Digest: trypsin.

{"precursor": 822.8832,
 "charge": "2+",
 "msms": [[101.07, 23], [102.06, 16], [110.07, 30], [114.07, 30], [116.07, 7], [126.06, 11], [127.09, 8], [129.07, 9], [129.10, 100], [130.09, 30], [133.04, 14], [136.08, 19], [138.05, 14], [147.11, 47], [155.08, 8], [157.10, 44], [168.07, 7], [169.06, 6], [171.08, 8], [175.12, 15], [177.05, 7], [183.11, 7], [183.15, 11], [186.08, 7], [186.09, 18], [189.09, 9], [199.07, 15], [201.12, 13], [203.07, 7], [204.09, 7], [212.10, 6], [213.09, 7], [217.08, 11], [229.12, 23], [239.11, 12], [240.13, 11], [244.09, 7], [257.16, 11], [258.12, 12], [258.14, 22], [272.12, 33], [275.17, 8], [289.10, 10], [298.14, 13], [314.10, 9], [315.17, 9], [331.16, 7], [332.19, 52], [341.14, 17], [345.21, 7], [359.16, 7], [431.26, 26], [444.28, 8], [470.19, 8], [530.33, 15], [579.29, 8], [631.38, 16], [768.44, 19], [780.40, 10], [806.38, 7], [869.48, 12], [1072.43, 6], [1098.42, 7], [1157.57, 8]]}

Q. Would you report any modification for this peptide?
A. Yes, list carbamylation on the N-terminus and carbamidomethylation on C5.

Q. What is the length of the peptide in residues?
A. Number of residues: 14.

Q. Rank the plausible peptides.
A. (+43.01)-LDSEC(+57.02)QTHTVVGQK, 90%

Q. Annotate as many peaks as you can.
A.
  101.07 immonium Q
  102.06 immonium E
  110.07 immonium H
  129.10 a1
  130.09 y1-NH3
  133.04 immonium C(cam)
  147.11 y1
  157.10 b1
  183.11 internal TV-H2O
  186.09 internal GQ
  189.09 internal SE-CO
  199.07 internal SE-H2O
  201.12 internal TV
  203.07 internal DS
  217.08 internal SE
  239.11 internal TH
  257.16 y2-H2O
  258.14 y2-NH3
  272.12 b2
  275.17 y2
  289.10 internal C(+57.02)Q
  315.17 y3-NH3
  331.16 a3
  332.19 y3
  341.14 b3-H2O
  359.16 b3
  431.26 y4
  470.19 b4-H2O
  530.33 y5
  579.29 y10(2+)
  631.38 y6
  768.44 y7
  869.48 y8
  1098.42 b9-NH3
  1157.57 y10

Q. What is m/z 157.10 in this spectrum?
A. m/z 157.10 is b1: the first residue (L), charge 1+.

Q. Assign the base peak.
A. The ion observed at m/z 129.10 is a1. It represents the first residue (L), charge 1+, minus CO.